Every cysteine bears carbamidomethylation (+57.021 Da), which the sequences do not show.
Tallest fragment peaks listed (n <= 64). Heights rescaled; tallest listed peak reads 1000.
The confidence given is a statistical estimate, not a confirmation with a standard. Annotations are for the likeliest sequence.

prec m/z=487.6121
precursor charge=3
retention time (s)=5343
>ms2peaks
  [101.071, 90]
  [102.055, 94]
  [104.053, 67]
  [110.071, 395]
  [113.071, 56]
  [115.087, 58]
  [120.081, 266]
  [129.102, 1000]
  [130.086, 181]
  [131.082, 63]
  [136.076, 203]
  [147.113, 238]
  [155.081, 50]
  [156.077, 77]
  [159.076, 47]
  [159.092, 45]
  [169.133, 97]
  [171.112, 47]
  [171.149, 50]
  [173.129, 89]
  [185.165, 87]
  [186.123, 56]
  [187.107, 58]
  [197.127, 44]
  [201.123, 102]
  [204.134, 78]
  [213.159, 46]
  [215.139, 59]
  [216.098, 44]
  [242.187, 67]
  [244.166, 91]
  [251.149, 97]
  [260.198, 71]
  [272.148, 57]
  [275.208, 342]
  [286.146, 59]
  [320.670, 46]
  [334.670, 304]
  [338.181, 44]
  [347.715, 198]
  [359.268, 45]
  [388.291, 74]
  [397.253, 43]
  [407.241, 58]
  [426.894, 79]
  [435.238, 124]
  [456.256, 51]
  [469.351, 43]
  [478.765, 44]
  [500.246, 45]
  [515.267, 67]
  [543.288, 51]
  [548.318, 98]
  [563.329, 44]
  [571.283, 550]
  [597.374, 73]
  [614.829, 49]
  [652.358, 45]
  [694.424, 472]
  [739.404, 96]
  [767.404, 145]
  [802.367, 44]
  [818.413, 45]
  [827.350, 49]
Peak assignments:
- 102.055: immonium E
- 110.071: immonium H
- 129.102: y1-18
- 130.086: y1-17
- 147.113: y1
- 187.107: a2
- 242.187: y2-18
- 260.198: y2
- 286.146: b5^2
- 334.670: b6^2
- 338.181: internal SLH
- 347.715: y6^2
- 397.253: y3
- 435.238: internal PSLH
- 456.256: internal VREA
- 500.246: b4
- 543.288: a5
- 548.318: internal PSLHL
- 571.283: b5
- 597.374: y5
- 694.424: y6
- 739.404: a7
- 767.404: b7
Best hit: DVREAPVPSLHLK
Reliability: secure, 99%
PTMs: none
Molecular formula: C65H109N19O19
Precursor mass error: -0.2 ppm
Bonds covered: 8 of 12
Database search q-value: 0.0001
Source protein: Adipose-secreted signaling protein (ADISSP, Q9GZN8)
Location: 79-91
Taxon: Homo sapiens
Neutral mass: 1459.814 Da
Residues the ladder does not order: D1-E4, S9-L10

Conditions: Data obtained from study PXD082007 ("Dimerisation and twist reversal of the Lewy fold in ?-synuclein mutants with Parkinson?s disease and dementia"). Sample organism: Homo sapiens. Sample details: material: brain; extract: sarkosyl-insoluble fraction; clinical group: Parkinson's disease; method: label-free LC-MS/MS, Q Exactive Plus. Enzymatic digestion was performed using trypsin. Precursors were fragmented using HCD.